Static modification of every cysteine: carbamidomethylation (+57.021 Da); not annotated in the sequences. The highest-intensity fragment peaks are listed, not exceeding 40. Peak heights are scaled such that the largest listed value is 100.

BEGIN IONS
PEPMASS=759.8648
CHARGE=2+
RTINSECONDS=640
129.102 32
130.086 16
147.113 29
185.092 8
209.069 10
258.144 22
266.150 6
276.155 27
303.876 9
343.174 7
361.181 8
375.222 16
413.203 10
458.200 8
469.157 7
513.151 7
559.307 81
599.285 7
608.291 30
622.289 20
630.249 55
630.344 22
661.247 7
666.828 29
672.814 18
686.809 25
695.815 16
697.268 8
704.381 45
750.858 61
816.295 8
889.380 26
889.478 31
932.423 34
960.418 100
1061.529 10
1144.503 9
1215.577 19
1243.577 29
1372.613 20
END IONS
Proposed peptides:
1. ADRDGDKMAPSVEK [99%]
Mods: none | Molecular formula: C61H103N19O24S | Theoretical neutral mass: 1517.7144 Da | Intensity explained: 80% | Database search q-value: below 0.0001 | Protein's organism: Homo sapiens
Matched peaks: 129.102 y1-18 | 130.086 y1-17 | 147.113 y1 | 185.092 internal PS | 258.144 y2-18 | 276.155 y2 | 343.174 b3 | 375.222 y3 | 413.203 internal PSVE | 458.200 b4 | 559.307 y5 | 622.289 b12(2+) | 630.249 b6 | 630.344 y6 | 666.828 y12(2+) | 686.809 b13(2+) | 750.858 p-18(2+) | 889.380 b8 | 889.478 y8 | 932.423 a9 | 960.418 b9 | 1061.529 y10 | 1144.503 b11 | 1215.577 a12 | 1243.577 b12 | 1372.613 b13

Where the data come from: In terms of species, the sample is from Homo sapiens. The sample: material: right atrium biopsy; clinical group: mitral valve regurgitation; fraction: 6. Proteolysis: trypsin. Instrument and fragmentation method: Q Exactive, HCD.